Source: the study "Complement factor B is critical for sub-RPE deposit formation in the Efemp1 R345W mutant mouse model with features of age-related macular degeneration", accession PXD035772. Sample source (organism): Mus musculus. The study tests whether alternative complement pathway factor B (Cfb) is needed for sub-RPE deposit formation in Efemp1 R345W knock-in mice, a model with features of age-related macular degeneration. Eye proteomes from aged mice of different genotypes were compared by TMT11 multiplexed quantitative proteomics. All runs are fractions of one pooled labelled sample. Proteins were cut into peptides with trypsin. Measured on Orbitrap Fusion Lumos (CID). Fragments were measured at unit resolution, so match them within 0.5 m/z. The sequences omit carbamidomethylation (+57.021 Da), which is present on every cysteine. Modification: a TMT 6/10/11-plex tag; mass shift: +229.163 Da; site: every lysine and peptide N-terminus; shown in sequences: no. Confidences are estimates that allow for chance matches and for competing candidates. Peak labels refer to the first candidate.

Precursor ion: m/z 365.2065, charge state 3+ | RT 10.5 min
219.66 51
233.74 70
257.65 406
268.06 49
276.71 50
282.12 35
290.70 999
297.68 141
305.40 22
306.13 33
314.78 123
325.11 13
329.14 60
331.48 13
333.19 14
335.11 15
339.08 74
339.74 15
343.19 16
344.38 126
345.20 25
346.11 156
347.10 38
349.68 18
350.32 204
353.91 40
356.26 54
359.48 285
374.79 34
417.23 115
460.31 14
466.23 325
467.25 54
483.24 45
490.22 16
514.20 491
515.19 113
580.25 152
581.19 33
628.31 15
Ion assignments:
346.11: y3
417.23: y4
514.20: y5
257.65: y5 2+
314.78: y6 2+
466.23: b2
233.74: b2 2+
580.25: b3
290.70: b3 2+
339.08: b4 2+
359.48: parent-H2O 3+
467.25: b2 isotope
515.19: y5 isotope
581.19: b3 isotope
What it could be:
1. VHNPAGNR - 99%
Monoisotopic mass: 1092.5991 Da | Mass error: -1.3 ppm | Matched intensity: 75% | Bond coverage: 4 of 7 | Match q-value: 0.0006 | Protein: Testin (Tes, Q921W7) | Protein positions: 205-212 | Taxon: Mus musculus